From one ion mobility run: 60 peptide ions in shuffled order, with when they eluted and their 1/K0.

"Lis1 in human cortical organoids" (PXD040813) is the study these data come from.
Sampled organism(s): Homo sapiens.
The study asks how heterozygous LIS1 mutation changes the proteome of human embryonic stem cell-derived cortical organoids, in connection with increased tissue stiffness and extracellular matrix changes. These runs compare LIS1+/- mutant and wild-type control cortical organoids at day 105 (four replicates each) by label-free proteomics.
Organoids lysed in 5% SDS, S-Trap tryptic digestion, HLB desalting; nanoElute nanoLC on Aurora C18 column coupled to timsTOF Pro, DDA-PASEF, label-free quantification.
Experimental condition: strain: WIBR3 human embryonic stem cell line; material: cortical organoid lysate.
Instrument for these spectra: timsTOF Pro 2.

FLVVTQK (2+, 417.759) RT 26.7 min; 1/K0 = 0.742
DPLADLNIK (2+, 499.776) RT 50.8 min; 1/K0 = 0.794
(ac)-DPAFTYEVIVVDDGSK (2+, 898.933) RT 74.5 min; 1/K0 = 1.105
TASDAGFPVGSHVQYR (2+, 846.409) RT 31.4 min; 1/K0 = 1.022
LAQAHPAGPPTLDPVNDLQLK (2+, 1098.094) RT 54.9 min; 1/K0 = 1.165
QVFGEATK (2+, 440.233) RT 11.9 min; 1/K0 = 0.759
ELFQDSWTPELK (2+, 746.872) RT 62.4 min; 1/K0 = 0.979
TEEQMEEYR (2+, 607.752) RT 14.7 min; 1/K0 = 0.871
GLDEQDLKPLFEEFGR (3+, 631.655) RT 70.3 min; 1/K0 = 0.801
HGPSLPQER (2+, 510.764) RT 9.5 min; 1/K0 = 0.804
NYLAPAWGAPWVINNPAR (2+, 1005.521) RT 74.7 min; 1/K0 = 1.105
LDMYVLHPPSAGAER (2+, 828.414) RT 47.9 min; 1/K0 = 1.037
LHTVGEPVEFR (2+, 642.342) RT 31.4 min; 1/K0 = 0.938
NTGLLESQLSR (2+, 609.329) RT 35.8 min; 1/K0 = 0.899
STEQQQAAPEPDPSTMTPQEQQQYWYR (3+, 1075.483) RT 52.2 min; 1/K0 = 0.986
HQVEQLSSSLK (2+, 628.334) RT 17.0 min; 1/K0 = 0.916
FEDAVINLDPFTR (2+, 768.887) RT 73.6 min; 1/K0 = 0.992
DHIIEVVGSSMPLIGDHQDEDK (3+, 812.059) RT 61.0 min; 1/K0 = 0.924
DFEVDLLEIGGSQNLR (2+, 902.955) RT 78.8 min; 1/K0 = 1.149
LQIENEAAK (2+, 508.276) RT 16.1 min; 1/K0 = 0.821
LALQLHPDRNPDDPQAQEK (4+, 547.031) RT 30.3 min; 1/K0 = 0.814
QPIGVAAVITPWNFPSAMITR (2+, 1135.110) RT 91.8 min; 1/K0 = 1.217
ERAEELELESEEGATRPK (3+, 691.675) RT 26.4 min; 1/K0 = 0.921
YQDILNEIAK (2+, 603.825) RT 52.0 min; 1/K0 = 0.925
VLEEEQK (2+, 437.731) RT 5.4 min; 1/K0 = 0.764
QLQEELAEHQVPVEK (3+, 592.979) RT 34.9 min; 1/K0 = 0.865
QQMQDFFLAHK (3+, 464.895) RT 43.2 min; 1/K0 = 0.739
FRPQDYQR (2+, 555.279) RT 12.5 min; 1/K0 = 0.855
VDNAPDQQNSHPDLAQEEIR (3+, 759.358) RT 28.9 min; 1/K0 = 0.859
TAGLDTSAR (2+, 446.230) RT 9.2 min; 1/K0 = 0.770
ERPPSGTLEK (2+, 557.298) RT 7.3 min; 1/K0 = 0.863
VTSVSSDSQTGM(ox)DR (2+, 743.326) RT 8.1 min; 1/K0 = 0.937
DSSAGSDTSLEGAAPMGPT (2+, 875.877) RT 48.2 min; 1/K0 = 1.037
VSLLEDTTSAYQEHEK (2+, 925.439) RT 39.2 min; 1/K0 = 1.119
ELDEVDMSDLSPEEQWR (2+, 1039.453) RT 63.2 min; 1/K0 = 1.131
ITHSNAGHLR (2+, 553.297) RT 2.8 min; 1/K0 = 0.871
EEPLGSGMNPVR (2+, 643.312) RT 33.9 min; 1/K0 = 0.888
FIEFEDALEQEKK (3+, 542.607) RT 50.2 min; 1/K0 = 0.808
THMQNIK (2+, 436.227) RT 3.4 min; 1/K0 = 0.780
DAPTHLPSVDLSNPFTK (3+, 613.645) RT 61.2 min; 1/K0 = 0.815
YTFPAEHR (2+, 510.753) RT 15.7 min; 1/K0 = 0.798
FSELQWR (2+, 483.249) RT 40.4 min; 1/K0 = 0.796
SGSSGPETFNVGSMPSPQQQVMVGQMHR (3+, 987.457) RT 54.6 min; 1/K0 = 0.976
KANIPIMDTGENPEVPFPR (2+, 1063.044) RT 58.2 min; 1/K0 = 1.136
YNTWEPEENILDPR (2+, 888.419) RT 59.2 min; 1/K0 = 1.075
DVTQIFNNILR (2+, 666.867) RT 79.8 min; 1/K0 = 0.898
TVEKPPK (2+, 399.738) RT 0.7 min; 1/K0 = 0.720
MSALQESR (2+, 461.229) RT 10.1 min; 1/K0 = 0.780
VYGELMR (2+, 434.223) RT 24.4 min; 1/K0 = 0.760
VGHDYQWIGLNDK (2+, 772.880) RT 42.4 min; 1/K0 = 1.005
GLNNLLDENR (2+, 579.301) RT 40.0 min; 1/K0 = 0.862
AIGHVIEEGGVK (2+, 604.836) RT 20.1 min; 1/K0 = 0.903
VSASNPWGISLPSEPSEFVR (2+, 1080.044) RT 74.7 min; 1/K0 = 1.154
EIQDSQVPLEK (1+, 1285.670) RT 28.4 min; 1/K0 = 1.531
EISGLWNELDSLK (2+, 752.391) RT 73.0 min; 1/K0 = 0.988
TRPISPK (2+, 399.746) RT 3.3 min; 1/K0 = 0.769
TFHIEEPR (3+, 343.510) RT 21.6 min; 1/K0 = 0.671
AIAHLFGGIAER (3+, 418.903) RT 43.0 min; 1/K0 = 0.721
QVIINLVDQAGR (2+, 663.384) RT 52.4 min; 1/K0 = 0.918
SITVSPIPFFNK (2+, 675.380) RT 68.4 min; 1/K0 = 0.924